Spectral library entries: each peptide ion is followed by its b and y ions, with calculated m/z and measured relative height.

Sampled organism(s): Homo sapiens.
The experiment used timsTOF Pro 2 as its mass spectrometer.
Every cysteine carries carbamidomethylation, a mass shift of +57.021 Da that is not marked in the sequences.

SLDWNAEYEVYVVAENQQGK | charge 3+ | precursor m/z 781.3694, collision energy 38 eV
873.442[100] (y_8+)
574.294[39] (y_5+)
972.511[36] (y_9+)
816.352[35] (b_7+)
703.337[28] (y_6+)
1526.749[24] (y_13+)
1108.458[23] (b_9+)
774.374[16] (y_7+)
1135.574[13] (y_10+)
1207.527[11] (b_10+)
1363.685[5] (y_12+)

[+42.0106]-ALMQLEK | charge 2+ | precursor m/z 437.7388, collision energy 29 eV
276.155[100] (y_2+)
648.339[80] (y_5+)
761.423[77] (y_6+)
358.180[66] (b_3+)
389.239[60] (y_3+)
517.298[42] (y_4+)

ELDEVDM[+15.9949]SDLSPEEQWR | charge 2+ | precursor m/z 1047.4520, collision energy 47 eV
844.395[100] (y_6+)
931.427[81] (y_7+)
1250.509[56] (b_11+)
586.272[56] (b_5+)
358.161[41] (b_3+)
935.366[39] (b_8+)
1050.393[37] (b_9+)
487.203[37] (b_4+)
848.334[33] (b_7+)
1246.570[32] (y_10+)
1159.538[31] (y_9+)
1508.632[29] (y_12+)
701.299[28] (b_6+)
1607.701[27] (y_13+)
1163.477[27] (b_10+)
1393.605[13] (y_11+)
618.299[10] (y_4+)
489.257[10] (y_3+)
1476.605[5] (b_13+)
1044.511[5] (y_8+)

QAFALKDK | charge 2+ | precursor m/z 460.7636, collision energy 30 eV
721.424[100] (y_6+)
574.356[96] (y_5+)
503.319[72] (y_4+)
262.140[70] (y_2+)
792.461[61] (y_7+)
347.171[53] (b_3+)
390.235[30] (y_3+)
531.293[27] (b_5+)
774.414[8] (b_7+)

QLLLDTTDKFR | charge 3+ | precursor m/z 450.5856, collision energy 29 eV
882.432[100] (y_7+)
666.357[70] (y_5+)
565.309[61] (y_4+)
1108.600[60] (y_9+)
995.516[56] (y_8+)
450.282[48] (y_3+)
785.440[32] (b_7+)
498.261[11] (y_8++)